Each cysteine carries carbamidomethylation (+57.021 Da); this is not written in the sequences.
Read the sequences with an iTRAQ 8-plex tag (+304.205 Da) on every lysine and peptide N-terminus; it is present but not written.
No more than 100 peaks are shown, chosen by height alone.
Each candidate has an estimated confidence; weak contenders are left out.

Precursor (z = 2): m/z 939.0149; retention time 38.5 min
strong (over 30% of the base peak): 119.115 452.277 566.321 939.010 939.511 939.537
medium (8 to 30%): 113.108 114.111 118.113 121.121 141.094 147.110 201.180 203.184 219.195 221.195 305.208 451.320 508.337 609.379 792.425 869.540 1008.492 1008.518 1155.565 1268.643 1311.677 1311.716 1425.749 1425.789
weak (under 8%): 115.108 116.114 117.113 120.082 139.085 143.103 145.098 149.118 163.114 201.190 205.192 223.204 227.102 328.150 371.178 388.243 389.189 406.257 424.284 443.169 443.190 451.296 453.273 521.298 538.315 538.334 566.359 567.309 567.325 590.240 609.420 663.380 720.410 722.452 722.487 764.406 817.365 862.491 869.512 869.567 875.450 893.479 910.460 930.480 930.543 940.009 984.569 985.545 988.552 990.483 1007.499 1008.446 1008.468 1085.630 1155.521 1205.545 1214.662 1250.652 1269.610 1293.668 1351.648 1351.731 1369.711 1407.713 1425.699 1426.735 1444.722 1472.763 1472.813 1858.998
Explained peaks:
m/z 451.32: y_1 +K
m/z 508.34: y_2 +G
m/z 609.38: y_3 +T
m/z 722.49: y_4 +L
m/z 869.54: y_5 +F
m/z 984.57: y_6 +D
m/z 1085.63: y_7 +T
m/z 1214.66: y_8 +E
m/z 1311.72: y_9 +P
m/z 1425.75: y_10 +N
m/z 452.28: b_1 +F
m/z 566.32: b_2 +N
m/z 663.38: b_3 +P
m/z 792.43: b_4 +E
m/z 893.48: b_5 +T
m/z 1008.49: b_6 +D
m/z 1155.57: b_7 +F
m/z 1268.64: b_8 +L
m/z 1369.71: b_9 +T
m/z 875.45: b_5-H2O
m/z 990.48: b_6-H2O
m/z 1250.65: b_8-H2O
m/z 424.28: a_1
m/z 538.33: a_2
m/z 227.10: internal PE
m/z 328.15: internal PET
m/z 113.11: tag reporter
m/z 114.11: tag reporter
m/z 115.11: tag reporter
m/z 116.11: tag reporter
m/z 117.11: tag reporter
m/z 118.11: tag reporter
m/z 119.12: tag reporter
m/z 121.12: tag reporter
m/z 567.33: b_2 13C
Candidates, best first:
1) FNPETDFLTGK, probability 99%
Formula: C72[13C]14H133N19[15N]2O25; Calculated mass: 1876.0192 Da; Mass error: -2.1 ppm; Explained intensity: 43%; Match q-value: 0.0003; From protein: Aconitate hydratase, mitochondrial (Aco2, Q99KI0); Precursor neutral mass: 1876.015 Da; Residues whose order the peaks leave open: none

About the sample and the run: This one is from Mus musculus. Cell pellets after 24 h inhibitor or DMSO treatment; tryptic digestion, iTRAQ 8-plex labelling, peptide fractionation, LC-MS/MS on TripleTOF 5600, quantification with ProteinPilot. The sample: material: cultured fibroblast cells; time: 24 h treatment; medium: DMEM with 10% fetal bovine serum; mixed in run: normal NIH-3T3 and Ras-transformed NIH-3T3 cells treated with vehicle (DMSO), geldanamycin, PU-H71 or pochoxime A. Digested with trypsin. Instrument used: TripleTOF 5600.